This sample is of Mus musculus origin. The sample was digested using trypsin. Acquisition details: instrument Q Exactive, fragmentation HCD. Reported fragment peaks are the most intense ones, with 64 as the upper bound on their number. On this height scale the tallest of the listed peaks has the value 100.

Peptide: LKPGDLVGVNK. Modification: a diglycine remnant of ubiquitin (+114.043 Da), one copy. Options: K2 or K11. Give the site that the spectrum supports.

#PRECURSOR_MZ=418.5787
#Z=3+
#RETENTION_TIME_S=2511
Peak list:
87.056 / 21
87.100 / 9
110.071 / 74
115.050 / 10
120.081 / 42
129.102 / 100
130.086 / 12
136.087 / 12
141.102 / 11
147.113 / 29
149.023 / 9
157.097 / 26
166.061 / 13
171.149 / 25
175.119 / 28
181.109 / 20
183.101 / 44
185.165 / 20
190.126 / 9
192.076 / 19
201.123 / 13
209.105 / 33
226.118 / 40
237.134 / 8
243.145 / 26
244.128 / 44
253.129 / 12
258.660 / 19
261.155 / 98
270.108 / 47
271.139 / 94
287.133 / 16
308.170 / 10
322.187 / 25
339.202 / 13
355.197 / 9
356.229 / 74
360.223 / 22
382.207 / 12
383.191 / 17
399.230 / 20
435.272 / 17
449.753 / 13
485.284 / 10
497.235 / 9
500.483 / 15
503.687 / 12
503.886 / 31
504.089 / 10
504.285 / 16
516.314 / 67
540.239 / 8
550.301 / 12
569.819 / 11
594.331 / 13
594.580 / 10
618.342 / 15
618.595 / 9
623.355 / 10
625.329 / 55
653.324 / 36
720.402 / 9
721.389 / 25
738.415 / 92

The site that agrees with b2 at 356.229, y5 at 516.314 and b6 at 738.415 is K2 and not K11. Localized to K2: LK[+114.0429]PGDLVGVNK.

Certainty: high, 99%
Peaks accounted for: 87.056 is Imm-N; 129.102 is y1-18; 130.086 is y1-17; 147.113 is y1; 243.145 is y2-18; 244.128 is y2-17; 258.660 is y5(2+); 261.155 is y2; 270.108 is internal-PGD; 271.139 is internal-GVN; 339.202 is b2-17; 356.229 is b2; 360.223 is y3; 383.191 is internal-PGDL; 435.272 is b3-18; 449.753 is y9(2+); 516.314 is y5; 625.329 is b5; 720.402 is b6-18; 721.389 is b6-17; 738.415 is b6